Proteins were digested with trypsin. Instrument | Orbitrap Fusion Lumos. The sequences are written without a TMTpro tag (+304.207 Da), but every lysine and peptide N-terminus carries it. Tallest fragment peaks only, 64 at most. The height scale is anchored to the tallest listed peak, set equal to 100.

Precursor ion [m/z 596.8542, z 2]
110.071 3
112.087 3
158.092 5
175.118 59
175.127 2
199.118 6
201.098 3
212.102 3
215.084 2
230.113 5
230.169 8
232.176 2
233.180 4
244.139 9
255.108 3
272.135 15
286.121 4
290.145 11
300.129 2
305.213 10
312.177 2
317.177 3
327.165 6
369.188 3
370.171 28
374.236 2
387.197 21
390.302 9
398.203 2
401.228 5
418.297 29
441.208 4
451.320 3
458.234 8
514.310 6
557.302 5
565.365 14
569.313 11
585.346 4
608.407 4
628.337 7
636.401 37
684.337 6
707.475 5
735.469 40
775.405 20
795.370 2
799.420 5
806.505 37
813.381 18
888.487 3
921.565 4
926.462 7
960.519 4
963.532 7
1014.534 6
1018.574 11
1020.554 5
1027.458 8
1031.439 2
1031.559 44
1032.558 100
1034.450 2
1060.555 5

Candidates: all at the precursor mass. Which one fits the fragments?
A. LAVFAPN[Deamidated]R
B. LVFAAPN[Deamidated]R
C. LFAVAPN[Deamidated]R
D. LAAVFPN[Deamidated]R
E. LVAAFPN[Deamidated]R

Final answer: C, LFAVAPN[Deamidated]R.

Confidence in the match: very high
Identified fragments: 112.087 -> immonium R-17; 158.092 -> y1-17; 175.118 -> y1; 272.135 -> y2-18; 290.145 -> y2; 305.213 -> cleaved tag; 369.188 -> y3-18; 370.171 -> y3-17; 387.197 -> y3; 390.302 -> a1; 418.297 -> b1; 441.208 -> y4-17; 458.234 -> y4; 557.302 -> y5; 565.365 -> b2; 608.407 -> a3; 628.337 -> y6; 636.401 -> b3; 707.475 -> a4; 735.469 -> b4; 775.405 -> y7; 806.505 -> b5